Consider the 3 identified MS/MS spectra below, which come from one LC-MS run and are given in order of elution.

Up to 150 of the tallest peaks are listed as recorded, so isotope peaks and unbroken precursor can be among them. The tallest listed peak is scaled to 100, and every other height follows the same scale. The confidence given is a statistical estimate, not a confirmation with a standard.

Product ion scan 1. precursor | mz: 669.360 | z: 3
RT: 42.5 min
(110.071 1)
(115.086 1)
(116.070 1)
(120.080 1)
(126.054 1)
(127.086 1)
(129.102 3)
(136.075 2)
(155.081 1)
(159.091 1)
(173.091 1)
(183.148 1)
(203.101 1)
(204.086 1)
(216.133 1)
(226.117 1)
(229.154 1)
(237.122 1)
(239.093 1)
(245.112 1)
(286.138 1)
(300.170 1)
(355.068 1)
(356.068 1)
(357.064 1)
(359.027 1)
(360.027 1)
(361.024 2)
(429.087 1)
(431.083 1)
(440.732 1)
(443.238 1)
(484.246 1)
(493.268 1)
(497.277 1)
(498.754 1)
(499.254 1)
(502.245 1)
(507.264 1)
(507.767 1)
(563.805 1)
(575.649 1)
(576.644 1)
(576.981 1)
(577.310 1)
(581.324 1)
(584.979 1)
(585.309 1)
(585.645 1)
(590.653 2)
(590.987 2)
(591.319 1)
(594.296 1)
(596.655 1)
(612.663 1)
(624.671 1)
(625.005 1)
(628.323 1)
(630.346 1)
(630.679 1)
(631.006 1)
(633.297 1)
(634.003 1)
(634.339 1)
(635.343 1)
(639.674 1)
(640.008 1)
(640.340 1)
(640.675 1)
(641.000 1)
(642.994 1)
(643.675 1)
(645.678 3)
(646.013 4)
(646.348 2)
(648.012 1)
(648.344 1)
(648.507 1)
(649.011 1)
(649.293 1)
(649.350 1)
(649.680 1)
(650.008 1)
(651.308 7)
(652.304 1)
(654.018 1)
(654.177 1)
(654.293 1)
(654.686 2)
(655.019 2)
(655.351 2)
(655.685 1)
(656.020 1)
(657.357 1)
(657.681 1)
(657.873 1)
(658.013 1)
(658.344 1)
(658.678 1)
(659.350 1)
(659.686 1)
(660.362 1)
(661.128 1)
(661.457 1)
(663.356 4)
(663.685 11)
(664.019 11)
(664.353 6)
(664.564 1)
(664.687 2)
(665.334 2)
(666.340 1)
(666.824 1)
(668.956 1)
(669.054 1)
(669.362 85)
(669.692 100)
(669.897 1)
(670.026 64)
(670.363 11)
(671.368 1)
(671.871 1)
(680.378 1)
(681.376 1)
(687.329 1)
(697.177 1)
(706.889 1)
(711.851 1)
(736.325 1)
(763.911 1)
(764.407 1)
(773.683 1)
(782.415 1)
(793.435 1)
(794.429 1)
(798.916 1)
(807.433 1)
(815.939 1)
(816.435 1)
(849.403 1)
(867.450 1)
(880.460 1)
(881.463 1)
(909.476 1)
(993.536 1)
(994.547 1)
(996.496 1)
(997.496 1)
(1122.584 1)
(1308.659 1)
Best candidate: ATNRRVWELSKANSRFA, probability 99%
Matched intensity: 82%
Peak labels:
120.080 → Imm-F
155.081 → b2-H2O
159.091 → Imm-W
173.091 → b2
237.122 → y2
300.170 → b5^2
440.732 → y8^2
443.238 → b4
497.277 → y9^2
498.754 → b8-NH3^2
499.254 → b8-NH3^2 M+1
507.264 → b8^2
507.767 → b8^2 M+1
563.805 → b9^2
581.324 → b5-H2O
594.296 → y5
645.678 → y16^3
646.013 → y16^3 M+1
646.348 → y16^3 M+2
663.356 → parent-H2O^3
663.685 → parent-NH3^3
664.019 → parent-NH3^3 M+1
664.353 → parent-NH3^3 M+2
664.687 → parent-NH3^3 M+3
665.334 → y6
666.340 → y6 M+1
669.362 → parent^3
669.692 → parent^3 M+1
670.026 → parent^3 M+2
670.363 → parent^3 M+3
681.376 → b6-NH3
706.889 → b12^2
763.911 → b13^2
764.407 → b13^2 M+1
782.415 → y13^2
793.435 → y7
798.916 → b14-NH3^2
807.433 → b14^2
867.450 → b7-NH3
880.460 → y8
881.463 → y8 M+1
993.536 → y9
994.547 → y9 M+1
996.496 → b8-NH3
997.496 → b8-NH3 M+1
1122.584 → y10
1308.659 → y11

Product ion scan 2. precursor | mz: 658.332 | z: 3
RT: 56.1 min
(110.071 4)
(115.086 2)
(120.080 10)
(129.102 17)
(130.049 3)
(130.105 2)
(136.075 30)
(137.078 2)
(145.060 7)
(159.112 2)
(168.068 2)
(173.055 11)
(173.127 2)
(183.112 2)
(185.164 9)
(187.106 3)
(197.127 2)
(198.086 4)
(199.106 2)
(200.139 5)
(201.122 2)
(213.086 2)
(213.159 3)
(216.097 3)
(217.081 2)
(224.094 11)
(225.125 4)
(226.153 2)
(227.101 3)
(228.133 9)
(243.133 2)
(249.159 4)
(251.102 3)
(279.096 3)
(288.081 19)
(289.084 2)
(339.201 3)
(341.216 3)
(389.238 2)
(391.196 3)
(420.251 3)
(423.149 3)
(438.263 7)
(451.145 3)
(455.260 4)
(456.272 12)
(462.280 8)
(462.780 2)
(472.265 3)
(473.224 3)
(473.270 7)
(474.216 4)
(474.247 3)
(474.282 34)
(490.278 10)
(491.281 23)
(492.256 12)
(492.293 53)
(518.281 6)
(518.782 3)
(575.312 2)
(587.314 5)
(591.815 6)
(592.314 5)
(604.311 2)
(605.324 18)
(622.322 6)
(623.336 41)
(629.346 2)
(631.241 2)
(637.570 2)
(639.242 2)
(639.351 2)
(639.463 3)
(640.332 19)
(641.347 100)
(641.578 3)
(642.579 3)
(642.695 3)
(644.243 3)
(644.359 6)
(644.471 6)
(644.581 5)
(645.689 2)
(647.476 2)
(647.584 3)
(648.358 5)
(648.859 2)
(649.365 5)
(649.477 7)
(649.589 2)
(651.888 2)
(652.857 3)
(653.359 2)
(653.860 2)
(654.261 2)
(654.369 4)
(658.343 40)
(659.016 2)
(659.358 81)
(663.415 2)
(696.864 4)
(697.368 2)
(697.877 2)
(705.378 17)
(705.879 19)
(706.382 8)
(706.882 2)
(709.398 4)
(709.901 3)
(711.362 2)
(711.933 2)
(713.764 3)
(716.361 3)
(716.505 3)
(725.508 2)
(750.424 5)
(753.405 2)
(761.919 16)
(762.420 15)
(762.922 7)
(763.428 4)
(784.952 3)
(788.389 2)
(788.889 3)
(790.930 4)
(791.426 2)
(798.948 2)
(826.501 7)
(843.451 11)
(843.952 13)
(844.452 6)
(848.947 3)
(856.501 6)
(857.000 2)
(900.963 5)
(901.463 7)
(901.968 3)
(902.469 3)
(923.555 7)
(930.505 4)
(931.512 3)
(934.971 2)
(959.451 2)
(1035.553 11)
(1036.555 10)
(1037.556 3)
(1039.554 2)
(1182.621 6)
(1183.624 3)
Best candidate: DGDYINIFPKRKAAYDS, probability 90%
Matched intensity: 28%
Peak labels:
120.080 → Imm-F
136.075 → Imm-Y
137.078 → Imm-Y M+1
145.060 → a2
173.055 → b2
288.081 → b3
289.084 → b3 M+1
341.216 → int. INI
391.196 → int. YIN
423.149 → a4
451.145 → b4
518.281 → y9^2
518.782 → y9^2 M+1
591.815 → y10^2
592.314 → y10^2 M+1
639.351 → y11-H2O^2
648.358 → y11^2
648.859 → y11^2 M+1
696.864 → y12-NH3^2
697.368 → y12-NH3^2 M+1
705.378 → y12^2
705.879 → y12^2 M+1
706.382 → y12^2 M+2
706.882 → y12^2 M+3
753.405 → y13-NH3^2
761.919 → y13^2
762.420 → y13^2 M+1
762.922 → y13^2 M+2
763.428 → y13^2 M+3
843.451 → y14^2
843.952 → y14^2 M+1
844.452 → y14^2 M+2
900.963 → y15^2
901.463 → y15^2 M+1
901.968 → y15^2 M+2
902.469 → y15^2 M+3
1035.553 → y9
1036.555 → y9 M+1
1037.556 → y9 M+2
1182.621 → y10
1183.624 → y10 M+1

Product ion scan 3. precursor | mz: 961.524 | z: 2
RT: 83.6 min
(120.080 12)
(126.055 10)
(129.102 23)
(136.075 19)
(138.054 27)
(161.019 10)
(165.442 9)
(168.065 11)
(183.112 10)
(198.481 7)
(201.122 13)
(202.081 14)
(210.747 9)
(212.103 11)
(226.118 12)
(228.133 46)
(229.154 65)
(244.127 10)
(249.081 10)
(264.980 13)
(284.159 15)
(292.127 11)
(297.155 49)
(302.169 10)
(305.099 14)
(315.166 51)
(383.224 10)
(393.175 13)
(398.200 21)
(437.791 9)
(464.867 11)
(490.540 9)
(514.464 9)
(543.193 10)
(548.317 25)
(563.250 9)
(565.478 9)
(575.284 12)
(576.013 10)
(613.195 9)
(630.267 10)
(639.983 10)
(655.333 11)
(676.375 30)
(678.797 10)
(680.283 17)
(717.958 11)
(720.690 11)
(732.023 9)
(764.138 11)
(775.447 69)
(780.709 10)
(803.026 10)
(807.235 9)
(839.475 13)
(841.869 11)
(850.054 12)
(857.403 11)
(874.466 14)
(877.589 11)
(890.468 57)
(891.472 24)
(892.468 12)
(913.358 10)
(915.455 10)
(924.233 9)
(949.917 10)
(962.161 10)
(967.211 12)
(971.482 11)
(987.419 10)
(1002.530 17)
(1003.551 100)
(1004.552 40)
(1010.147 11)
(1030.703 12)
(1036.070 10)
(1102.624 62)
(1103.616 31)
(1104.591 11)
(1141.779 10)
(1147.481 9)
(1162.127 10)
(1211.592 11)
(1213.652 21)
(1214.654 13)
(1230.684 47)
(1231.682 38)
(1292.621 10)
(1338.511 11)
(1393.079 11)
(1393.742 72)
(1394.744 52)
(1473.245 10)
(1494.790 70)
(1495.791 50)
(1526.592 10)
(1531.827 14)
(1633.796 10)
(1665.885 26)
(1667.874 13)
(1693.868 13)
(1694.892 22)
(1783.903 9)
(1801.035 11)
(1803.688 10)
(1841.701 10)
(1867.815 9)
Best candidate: LNSLTYQVLDVQRYPL, probability 99%
Matched intensity: 57%
Peak labels:
136.075 → Imm-Y
183.112 → int. SL-H2O
201.122 → int. SL
202.081 → int. NS
228.133 → b2
229.154 → y2
284.159 → int. SLT-H2O
292.127 → int. YQ
297.155 → b3-H2O
302.169 → int. SLT
315.166 → b3
393.175 → int. TYQ
548.317 → y4
676.375 → y5
775.447 → y6
890.468 → y7
891.472 → y7 M+1
892.468 → y7 M+2
1003.551 → y8
1004.552 → y8 M+1
1102.624 → y9
1213.652 → y10-NH3
1214.654 → y10-NH3 M+1
1230.684 → y10
1231.682 → y10 M+1
1393.742 → y11
1394.744 → y11 M+1
1494.790 → y12
1495.791 → y12 M+1
1665.885 → a14
1693.868 → b14
1694.892 → y14

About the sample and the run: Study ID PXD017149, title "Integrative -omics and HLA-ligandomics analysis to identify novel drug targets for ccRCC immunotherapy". Origin (species): Homo sapiens. HLA class I (W6/32) and class II (Tü39, L243) peptide complexes immunoaffinity purified from tissue; peptides analysed by reversed-phase nanoLC-MS/MS on LTQ Orbitrap, five technical replicates per sample; Proteome Discoverer search, unspecific cleavage, 5% FDR. Sample conditions: material: tumor tissue; clinical group: clear cell renal cell carcinoma; extract: HLA class II peptides (Tü39 and L243 immunoprecipitation). Digestion protocol: none (no protease). Instrument: LTQ Orbitrap (fragmentation by HCD).